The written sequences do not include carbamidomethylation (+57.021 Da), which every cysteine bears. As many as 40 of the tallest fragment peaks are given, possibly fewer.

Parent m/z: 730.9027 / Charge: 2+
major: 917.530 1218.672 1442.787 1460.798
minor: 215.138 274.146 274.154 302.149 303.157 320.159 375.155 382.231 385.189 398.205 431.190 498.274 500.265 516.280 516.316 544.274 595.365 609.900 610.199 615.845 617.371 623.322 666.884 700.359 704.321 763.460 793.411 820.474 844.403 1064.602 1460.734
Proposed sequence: ELPGFPGPAGLIHR
Certainty: 0.90
Close rivals: none close
Modified residues: none; Monoisotopic mass: 1459.7936 Da; Matched intensity: 82%; Bond coverage: 6 of 13; From protein: Uncharacterized protein (Amuc_1065, B2UR06); Organism: Akkermansia muciniphila; Stretches of unproven order: E1-L2, P3-G4, P8-A9, G10-R14
Fragment assignments: [(1218.67, "y12"), (1460.80, "precursor"), (917.53, "y9"), (544.27, "b5"), (1064.60, "y10"), (516.28, "a5"), (820.47, "y8"), (763.46, "y7"), (302.15, "int(PGF)"), (595.37, "y5"), (623.32, "b6-H2O"), (382.23, "y7 2+"), (215.14, "a2")]

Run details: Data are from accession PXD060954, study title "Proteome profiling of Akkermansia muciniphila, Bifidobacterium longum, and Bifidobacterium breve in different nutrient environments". Sample from Akkermansia muciniphila ATCC BAA-835. Sample conditions: strain: ATCC BAA-835; treatment: monoculture; medium: BHI base medium; material: cell pellet; time: 24 h. The digesting enzyme was trypsin. The instrument was timsTOF Pro.